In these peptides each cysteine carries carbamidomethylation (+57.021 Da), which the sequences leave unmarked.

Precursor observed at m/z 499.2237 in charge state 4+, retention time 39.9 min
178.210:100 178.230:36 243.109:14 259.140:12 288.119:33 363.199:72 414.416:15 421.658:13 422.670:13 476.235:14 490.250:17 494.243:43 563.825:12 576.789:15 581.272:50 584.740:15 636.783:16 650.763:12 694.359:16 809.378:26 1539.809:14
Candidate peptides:
1) CGHETQETK[GG]DLSMSTR, probability 90%
PTMs: a diglycine remnant of ubiquitin on K9
Molecular formula: C77H128N26O32S2
Monoisotopic mass: 1992.8629 Da
Error: +1.4 ppm
Cleavages seen: 6 of 15
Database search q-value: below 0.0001
Protein's organism: Homo sapiens
Neutral mass: 1992.866 Da
Order not shown by the fragments: C1-E7, T8-K9, S14-R16
Fragment annotation: {"259.140": "y2-NH3+", "363.199": "y3+", "421.658": "b7++", "476.235": "y4-H2O+", "494.243": "y4+", "576.789": "y9++", "581.272": "y5+", "584.740": "b9-NH3++", "650.763": "b10++", "694.359": "y6+", "809.378": "y7+"}

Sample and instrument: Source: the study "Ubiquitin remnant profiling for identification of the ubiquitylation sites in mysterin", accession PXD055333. The sample was obtained from Homo sapiens. Digestion: trypsin. Fragmentation: HCD; instrument: Orbitrap Fusion Lumos.